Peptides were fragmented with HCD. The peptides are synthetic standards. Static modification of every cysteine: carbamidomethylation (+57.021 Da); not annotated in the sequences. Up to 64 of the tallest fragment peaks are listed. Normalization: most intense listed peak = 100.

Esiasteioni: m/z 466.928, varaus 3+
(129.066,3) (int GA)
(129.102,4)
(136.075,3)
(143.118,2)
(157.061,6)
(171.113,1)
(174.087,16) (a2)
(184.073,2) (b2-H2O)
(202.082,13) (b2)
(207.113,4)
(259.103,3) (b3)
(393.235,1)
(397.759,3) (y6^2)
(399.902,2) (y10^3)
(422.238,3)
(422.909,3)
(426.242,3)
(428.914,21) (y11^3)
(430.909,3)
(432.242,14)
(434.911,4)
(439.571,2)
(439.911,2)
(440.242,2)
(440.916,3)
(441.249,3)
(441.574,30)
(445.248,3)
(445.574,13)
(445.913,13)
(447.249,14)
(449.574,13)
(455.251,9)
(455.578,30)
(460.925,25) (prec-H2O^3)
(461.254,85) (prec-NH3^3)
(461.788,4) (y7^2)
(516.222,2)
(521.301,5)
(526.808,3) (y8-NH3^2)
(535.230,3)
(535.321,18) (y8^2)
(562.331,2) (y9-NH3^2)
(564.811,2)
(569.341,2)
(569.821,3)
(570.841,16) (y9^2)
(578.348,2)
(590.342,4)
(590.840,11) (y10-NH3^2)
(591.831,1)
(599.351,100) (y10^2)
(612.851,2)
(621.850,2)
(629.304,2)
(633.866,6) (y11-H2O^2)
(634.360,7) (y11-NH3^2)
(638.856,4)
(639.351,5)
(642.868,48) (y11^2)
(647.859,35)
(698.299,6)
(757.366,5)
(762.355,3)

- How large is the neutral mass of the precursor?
  Result 1397.762 Da; calc: (m/z − 1.00728) × 3.

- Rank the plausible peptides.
  NSGAFQPRLRPR [99%]